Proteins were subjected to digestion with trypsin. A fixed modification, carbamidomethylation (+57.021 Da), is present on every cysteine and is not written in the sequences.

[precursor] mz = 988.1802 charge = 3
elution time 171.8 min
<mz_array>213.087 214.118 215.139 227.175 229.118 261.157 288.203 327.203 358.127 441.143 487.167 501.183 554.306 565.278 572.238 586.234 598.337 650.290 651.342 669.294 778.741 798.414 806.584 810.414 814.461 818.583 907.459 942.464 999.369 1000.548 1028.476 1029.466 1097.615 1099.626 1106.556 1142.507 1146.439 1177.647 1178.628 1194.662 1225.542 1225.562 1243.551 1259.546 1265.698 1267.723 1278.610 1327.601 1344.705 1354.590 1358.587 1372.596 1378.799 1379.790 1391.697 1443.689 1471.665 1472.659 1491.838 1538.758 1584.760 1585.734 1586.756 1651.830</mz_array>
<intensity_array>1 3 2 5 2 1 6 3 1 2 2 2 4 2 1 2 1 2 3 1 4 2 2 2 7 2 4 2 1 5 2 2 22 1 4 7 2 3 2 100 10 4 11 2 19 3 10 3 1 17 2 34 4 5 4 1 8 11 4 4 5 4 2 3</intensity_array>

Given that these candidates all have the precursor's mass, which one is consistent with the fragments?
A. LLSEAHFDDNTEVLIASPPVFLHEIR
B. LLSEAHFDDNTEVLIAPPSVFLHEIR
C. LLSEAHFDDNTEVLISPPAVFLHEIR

Answer: B
Matched b and y ions: 15 for A, 17 for B and 14 for C.

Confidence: 99%
Explained peaks: 288.203 is y2; 554.306 is y4; 814.461 is y6; 1000.548 is y8; 1097.615 is y9; 1194.662 is y10; 1265.698 is y11; 1378.799 is y12; 227.175 is b2; 651.342 is b6; 798.414 is b7; 1028.476 is b9; 1142.507 is b10; 1243.551 is b11; 1372.596 is b12; 1471.665 is b13; 1584.760 is b14; 1177.647 is y10-NH3; 1225.542 is b11-H2O; 1354.590 is b12-H2O; 229.118 is internal-EV; 1472.659 is b13 13C